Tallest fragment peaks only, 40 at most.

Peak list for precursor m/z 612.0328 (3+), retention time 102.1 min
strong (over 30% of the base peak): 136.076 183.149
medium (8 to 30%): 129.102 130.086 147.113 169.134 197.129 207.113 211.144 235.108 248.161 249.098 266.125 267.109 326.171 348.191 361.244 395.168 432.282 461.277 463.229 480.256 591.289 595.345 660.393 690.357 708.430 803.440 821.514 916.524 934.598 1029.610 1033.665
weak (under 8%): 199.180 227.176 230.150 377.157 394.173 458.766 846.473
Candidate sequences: {"PLPVEHQVLIIYALTK": 0.99}
PTMs: none
Calculated mass: 1833.0764 Da
Precursor error: +0.1 ppm
Matched intensity: 84%
Backbone bonds with an ion: 10 of 15
Protein match: ATP synthase subunit alpha (atpA, P63675)
Measured neutral mass: 1833.077 Da
Peak annotations: 129.102 y1-H2O; 130.086 y1-NH3; 136.076 Y immonium; 147.113 y1; 169.134 internal-PV-CO; 183.149 a2; 197.129 internal-PV; 199.180 internal-LI-CO; 207.113 internal-YA-CO; 211.144 b2; 227.176 internal-LI; 230.150 y2-H2O; 235.108 internal-YA; 248.161 y2; 249.098 internal-EH-H2O; 266.125 internal-HQ; 267.109 internal-EH; 326.171 internal-PVE; 348.191 internal-IYA; 361.244 y3; 377.157 internal-EHQ-H2O; 395.168 internal-EHQ; 432.282 y4; 461.277 internal-IIYA; 463.229 internal-PVEH; 591.289 internal-PVEHQ; 595.345 y5; 690.357 internal-PVEHQV; 708.430 y6; 821.514 y7; 934.598 y8; 1033.665 y9

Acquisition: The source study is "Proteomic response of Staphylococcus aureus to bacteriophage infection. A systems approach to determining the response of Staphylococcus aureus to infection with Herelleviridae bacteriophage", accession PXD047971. The sample was prepared from Staphylococcus aureus. Proteolysis was carried out with trypsin. The instrument used was Q Exactive HF.